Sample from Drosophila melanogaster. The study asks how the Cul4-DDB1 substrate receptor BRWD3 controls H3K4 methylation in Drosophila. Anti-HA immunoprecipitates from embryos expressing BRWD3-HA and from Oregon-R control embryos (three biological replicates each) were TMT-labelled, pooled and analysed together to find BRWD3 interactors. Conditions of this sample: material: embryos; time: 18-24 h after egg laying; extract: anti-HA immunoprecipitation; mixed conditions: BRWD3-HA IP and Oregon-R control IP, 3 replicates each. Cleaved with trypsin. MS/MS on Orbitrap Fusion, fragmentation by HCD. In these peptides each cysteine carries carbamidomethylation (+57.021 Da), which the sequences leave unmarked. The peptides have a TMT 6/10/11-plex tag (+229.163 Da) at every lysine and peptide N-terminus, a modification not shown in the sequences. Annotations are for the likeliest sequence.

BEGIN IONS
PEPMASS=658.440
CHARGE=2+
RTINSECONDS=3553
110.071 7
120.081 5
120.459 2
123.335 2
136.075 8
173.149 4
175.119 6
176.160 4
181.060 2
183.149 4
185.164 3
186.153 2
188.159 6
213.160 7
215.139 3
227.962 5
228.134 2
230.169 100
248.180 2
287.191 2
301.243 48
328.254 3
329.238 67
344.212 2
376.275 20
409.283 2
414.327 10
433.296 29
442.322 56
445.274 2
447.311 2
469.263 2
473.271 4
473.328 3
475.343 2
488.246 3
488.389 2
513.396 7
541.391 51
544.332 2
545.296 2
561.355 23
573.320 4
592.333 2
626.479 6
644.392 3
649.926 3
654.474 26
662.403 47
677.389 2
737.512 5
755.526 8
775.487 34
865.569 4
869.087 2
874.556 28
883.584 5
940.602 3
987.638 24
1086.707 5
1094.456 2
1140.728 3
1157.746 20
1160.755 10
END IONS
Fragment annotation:
y1 +K 376.275
y2 +G 433.296
y3 +Q 561.355
y4 +T 662.403
y5 +I 775.487
y6 +V 874.556
y7 +I 987.638
b1 +V 329.238
b2 +I 442.322
b3 +V 541.391
b4 +I 654.474
b5 +T 755.526
b6 +Q 883.584
b7 +G 940.602
y3-17 544.332
y4-18 644.392
b5-18 737.512
b6-18 865.569
a1 301.243
a2 414.327
a3 513.396
a4 626.479
precursor-17^2+ 649.926
int IV-28 185.164
int IV 213.160
int IT 215.139
whole tag 230.169
Ranked matches:
  VIVITQGK (prob. 99%)
Elemental formula: C55[13C]8H112N12[15N]2O15
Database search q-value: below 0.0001
Residues whose order the peaks leave open: none